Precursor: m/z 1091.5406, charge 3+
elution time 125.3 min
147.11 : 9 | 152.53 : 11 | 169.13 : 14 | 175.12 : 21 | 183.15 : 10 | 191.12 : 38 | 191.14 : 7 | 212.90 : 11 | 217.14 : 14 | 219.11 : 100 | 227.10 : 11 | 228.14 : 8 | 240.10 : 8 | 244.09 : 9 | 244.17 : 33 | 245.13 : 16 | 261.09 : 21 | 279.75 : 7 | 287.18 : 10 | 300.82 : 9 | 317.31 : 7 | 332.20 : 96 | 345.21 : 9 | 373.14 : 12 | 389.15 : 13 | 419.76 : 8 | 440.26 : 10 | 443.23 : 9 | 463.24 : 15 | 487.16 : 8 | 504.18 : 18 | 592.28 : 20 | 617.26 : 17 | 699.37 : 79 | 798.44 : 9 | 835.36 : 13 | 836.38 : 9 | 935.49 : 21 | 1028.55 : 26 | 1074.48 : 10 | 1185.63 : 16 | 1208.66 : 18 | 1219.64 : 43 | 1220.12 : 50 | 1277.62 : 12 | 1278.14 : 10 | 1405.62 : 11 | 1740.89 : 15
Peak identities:
y(1) 147.11
a(2) 191.12
internal LM-CO 217.14
b(2) 219.11
internal PE 227.10
y(5)-H2O++ 228.14
internal QD 244.09
y(2) 244.17
internal LM 245.13
internal ME 261.09
b(3) 332.20
y(3) 345.21
internal EQD 373.14
internal MEQ 389.15
b(4) 463.24
internal MEQD 504.18
b(5) 592.28
y(7) 699.37
y(8) 798.44
b(7) 835.36
y(9) 935.49
y(11) 1185.63
y(22)++ 1219.64
First choice: AFLMEQDPENDFLVTSHIHLHVPEGATPK [probable, 90%]
Modified residues: none
Chemical formula: C147H222N38O45S
Calculated mass: 3271.5972 Da
Explained intensity: 65%
Cleavages seen: 12 of 28
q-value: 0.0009
From protein: Lon protease homolog, mitochondrial (Lonp1, Q924S5)
Protein positions: 813-841
Stretches of unproven order: A1-F2, Q6-D7, P8-I18, H19-L20, P23-A26

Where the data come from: Organism of origin: Rattus norvegicus. Sample details: strain: Sprague-Dawley; material: liver; treatment: none (standard diet alone); dose: 0 mg/kg body weight; medium: standard diet; time: 12 weeks. Digest: trypsin. The spectra come from Q Exactive, and fragmentation was by HCD.